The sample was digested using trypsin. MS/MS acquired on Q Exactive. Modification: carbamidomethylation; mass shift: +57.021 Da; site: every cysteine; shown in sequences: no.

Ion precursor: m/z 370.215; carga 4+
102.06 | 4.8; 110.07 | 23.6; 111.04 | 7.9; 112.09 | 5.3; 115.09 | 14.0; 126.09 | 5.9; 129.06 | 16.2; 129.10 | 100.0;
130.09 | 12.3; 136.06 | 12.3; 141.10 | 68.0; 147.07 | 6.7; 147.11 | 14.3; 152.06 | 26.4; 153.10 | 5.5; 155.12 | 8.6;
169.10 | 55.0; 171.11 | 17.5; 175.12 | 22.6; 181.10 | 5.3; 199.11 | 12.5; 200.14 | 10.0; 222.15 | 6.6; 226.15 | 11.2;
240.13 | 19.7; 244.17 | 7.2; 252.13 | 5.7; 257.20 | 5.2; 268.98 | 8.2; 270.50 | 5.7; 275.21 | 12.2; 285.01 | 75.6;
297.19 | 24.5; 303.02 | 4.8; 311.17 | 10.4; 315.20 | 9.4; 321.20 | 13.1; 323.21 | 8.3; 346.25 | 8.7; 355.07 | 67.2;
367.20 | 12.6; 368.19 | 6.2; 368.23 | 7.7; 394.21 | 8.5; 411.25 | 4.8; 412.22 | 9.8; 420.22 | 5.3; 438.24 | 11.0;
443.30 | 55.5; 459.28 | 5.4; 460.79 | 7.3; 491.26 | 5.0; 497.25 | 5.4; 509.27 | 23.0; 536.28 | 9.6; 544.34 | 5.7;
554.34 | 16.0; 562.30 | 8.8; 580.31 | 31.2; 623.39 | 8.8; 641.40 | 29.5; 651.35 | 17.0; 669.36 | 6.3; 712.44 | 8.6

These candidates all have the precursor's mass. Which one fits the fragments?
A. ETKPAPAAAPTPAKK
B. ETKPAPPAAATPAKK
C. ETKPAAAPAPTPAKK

Option: C; peptide: ETKPAAAPAPTPAKK.

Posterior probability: 99%
Interpreted peaks: 147.11 (y1) | 275.21 (y2) | 346.25 (y3) | 443.30 (y4) | 222.15 (y4++) | 544.34 (y5) | 641.40 (y6) | 321.20 (y6++) | 712.44 (y7) | 270.50 (y8+++) | 669.36 (b7) | 129.10 (y1-H2O) | 130.09 (y1-NH3) | 257.20 (y2-H2O) | 623.39 (y6-H2O) | 438.24 (b4-H2O) | 509.27 (b5-H2O) | 580.31 (b6-H2O) | 651.35 (b7-H2O) | 102.06 (a1) | 240.13 (internal PAA) | 297.19 (internal KPA) | 311.17 (internal PAAA) | 367.20 (internal PAPT) | 368.23 (internal KPAA)